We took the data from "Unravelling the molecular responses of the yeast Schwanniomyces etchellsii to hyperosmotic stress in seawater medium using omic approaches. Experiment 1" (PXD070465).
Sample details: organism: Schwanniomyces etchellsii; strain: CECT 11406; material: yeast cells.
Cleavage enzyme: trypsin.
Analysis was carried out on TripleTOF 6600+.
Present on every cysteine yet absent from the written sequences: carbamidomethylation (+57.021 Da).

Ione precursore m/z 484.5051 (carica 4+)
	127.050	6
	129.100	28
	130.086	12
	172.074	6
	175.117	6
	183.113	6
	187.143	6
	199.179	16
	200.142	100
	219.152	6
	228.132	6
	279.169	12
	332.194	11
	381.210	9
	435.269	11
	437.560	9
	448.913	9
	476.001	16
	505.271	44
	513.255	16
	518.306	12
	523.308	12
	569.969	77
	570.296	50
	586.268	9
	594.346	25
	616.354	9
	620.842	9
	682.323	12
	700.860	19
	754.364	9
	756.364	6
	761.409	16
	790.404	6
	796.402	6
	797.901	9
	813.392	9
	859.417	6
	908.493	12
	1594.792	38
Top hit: NIIGHDYITFDKSVGAGK
Posterior probability: 99%
Calculated mass: 1933.9898 Da | Mass error: +0.8 ppm | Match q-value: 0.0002 | Precursor neutral mass: 1933.991 Da | Order not shown by the fragments: N1-I2, D6-Y7, D11-V14, G15-K18
Marked peaks: 130.086 is y1-NH3, 200.142 is a2, 228.132 is b2, 332.194 is y4, 381.210 is y8 2+, 505.271 is y10 2+, 513.255 is y14 3+, 569.969 is y16 3+, 700.860 is y13 2+, 761.409 is y8, 797.901 is y15 2+, 813.392 is b7, 908.493 is y9, 1594.792 is y15